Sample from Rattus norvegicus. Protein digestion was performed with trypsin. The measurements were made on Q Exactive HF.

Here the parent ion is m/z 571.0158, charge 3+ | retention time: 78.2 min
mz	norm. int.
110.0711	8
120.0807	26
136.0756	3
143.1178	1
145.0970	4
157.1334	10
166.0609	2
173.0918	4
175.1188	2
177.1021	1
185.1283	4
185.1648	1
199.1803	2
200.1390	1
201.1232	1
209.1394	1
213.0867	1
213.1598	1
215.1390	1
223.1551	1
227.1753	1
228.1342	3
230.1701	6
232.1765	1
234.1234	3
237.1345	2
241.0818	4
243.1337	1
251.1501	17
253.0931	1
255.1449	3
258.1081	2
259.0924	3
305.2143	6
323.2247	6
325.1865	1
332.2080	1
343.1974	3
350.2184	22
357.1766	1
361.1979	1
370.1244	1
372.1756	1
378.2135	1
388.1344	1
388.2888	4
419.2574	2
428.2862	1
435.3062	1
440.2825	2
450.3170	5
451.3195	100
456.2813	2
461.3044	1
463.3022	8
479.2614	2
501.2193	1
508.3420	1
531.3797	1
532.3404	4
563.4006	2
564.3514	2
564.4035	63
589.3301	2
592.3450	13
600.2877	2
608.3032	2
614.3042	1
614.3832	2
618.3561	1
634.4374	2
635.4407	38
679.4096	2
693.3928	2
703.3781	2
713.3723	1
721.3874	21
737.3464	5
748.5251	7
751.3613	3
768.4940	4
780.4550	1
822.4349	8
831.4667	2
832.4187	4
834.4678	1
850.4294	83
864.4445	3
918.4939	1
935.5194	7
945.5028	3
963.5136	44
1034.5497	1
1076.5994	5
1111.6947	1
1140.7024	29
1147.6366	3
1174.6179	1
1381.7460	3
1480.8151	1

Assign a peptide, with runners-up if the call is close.
- LHVLEEELLALK[TMTpro] (99%)

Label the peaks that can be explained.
{"y(1) +K[TMTpro]": 451.3195, "y(2) +L": 564.4035, "y(3) +A": 635.4407, "y(4) +L": 748.5251, "b(2) +LH": 251.1501, "b(3) +V": 350.2184, "b(4) +L": 463.3022, "b(5) +E": 592.3450, "b(6) +E": 721.3874, "b(6) 2+": 361.1979, "b(7) +E": 850.4294, "b(8) +L": 963.5136, "b(9) +L": 1076.5994, "b(10) +A": 1147.6366, "b(3)-H2O": 332.2080, "b(6)-H2O": 703.3781, "b(7)-H2O": 832.4187, "b(8)-H2O": 945.5028, "a(2)": 223.1551, "a(4)": 435.3062, "a(5)": 564.3514, "a(6)": 693.3928, "a(7)": 822.4349, "a(8)": 935.5194, "int(LA-CO)": 157.1334, "int(LA)": 185.1283, "int(VL-CO)": 185.1648, "int(LL-CO)": 199.1803, "int(HV-CO)": 209.1394, "int(VL)": 213.1598, "int(LE-CO)": 215.1390, "int(LL)": 227.1753, "int(HV)": 237.1345, "int(EE-H2O)": 241.0818, "int(LE)": 243.1337, "int(EE)": 259.0924, "int(EEE-H2O)": 370.1244, "int(LEE)": 372.1756, "int(EEE)": 388.1344, "int(HVLE)": 479.2614, "int(LEEE)": 501.2193, "H immonium": 110.0711, "tag ion": 305.2143}

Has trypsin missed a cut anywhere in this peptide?
No missed sites.

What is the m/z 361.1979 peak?
At m/z 361.1979: b(6) 2+, corresponding to the first 6 residues (LHVLEE), charge 2+.

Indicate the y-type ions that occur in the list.
y1, y2, y3 and y4.